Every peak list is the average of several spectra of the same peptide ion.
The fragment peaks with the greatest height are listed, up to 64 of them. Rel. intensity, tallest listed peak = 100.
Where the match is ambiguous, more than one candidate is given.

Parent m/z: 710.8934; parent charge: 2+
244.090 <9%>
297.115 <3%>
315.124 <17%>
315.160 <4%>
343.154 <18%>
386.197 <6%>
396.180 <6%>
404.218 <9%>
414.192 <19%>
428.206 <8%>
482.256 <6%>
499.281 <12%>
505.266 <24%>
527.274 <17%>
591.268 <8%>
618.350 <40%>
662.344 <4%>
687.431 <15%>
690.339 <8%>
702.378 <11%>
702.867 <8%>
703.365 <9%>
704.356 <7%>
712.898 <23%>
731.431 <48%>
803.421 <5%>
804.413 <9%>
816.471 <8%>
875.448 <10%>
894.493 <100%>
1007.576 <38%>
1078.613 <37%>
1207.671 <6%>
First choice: VN(deam)QAIYLLTTGAR, 55%; else VNQ(deam)AIYLLTTGAR, 45%
Explained peaks for the leading candidate: 894.49 is y8, 731.43 is y7, 618.35 is y6, 1007.58 is y9, 1078.61 is y10, 505.27 is y5, 414.19 is b4, 343.15 is b3, 527.27 is b5, 315.12 is int. N(deam)QA, 499.28 is a5, 702.38 is prec-NH3²⁺, 703.37 is prec-NH3²⁺ 2nd isotope, 404.22 is y4, 244.09 is int. N(deam)Q, 428.21 is int. N(deam)QAI, 690.34 is b6, 702.87 is prec-NH3²⁺ isotope, 386.20 is a4, 396.18 is b4-H2O, 803.42 is b7, 315.16 is a3, 662.34 is a6

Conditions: The sample derives from Zea mays. Tandem mass spectra were obtained by CID.